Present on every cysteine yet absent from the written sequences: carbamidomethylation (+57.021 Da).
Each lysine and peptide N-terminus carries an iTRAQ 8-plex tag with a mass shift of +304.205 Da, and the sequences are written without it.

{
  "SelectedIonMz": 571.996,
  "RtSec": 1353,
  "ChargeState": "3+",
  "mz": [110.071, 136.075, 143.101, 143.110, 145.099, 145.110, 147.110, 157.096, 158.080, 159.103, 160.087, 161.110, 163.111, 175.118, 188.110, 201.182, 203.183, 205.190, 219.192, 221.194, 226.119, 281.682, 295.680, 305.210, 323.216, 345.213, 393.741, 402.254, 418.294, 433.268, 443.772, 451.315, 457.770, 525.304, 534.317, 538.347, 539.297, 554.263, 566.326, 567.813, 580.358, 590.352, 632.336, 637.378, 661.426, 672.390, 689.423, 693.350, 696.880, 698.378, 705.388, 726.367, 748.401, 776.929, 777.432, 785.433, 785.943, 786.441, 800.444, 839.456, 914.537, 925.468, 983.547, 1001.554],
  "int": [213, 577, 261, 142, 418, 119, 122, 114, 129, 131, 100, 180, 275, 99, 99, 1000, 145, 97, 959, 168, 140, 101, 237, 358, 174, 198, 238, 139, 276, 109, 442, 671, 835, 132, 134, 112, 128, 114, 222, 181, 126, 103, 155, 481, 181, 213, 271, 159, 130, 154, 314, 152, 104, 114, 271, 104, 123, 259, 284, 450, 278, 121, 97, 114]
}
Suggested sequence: REVPQYGEK
Estimated confidence: 99%
Modified residues: only the fixed ones
Elemental formula: C62[13C]14H124N20[15N]2O22
Backbone bonds with an ion: 7 of 8
Neutral mass: 1712.966 Da
Order not fixed by the main ion series: R1-E2
Peak annotations: Imm-Y at 136.075; y2-H2O²⁺ at 281.682; b2²⁺ at 295.680; whole tag at 305.210; b3²⁺ at 345.213; b4²⁺ at 393.741; y1 at 451.315; b5²⁺ at 457.770; b6²⁺ at 539.297; parent-NH3³⁺ at 566.326; b7²⁺ at 567.813; y2 at 580.358; b2 at 590.352; b8²⁺ at 632.336; y3 at 637.378; a3 at 661.426; b3-NH3 at 672.390; b3 at 689.423; y4 at 800.444; b5 at 914.537

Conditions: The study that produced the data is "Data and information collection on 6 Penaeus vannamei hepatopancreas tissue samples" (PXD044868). The sample material stems from Penaeus vannamei. Sample conditions: material: hepatopancreas; treatment: white spot syndrome virus infection; time: 12 h post infection. Proteolysis was carried out with trypsin. Measured on Q Exactive HF.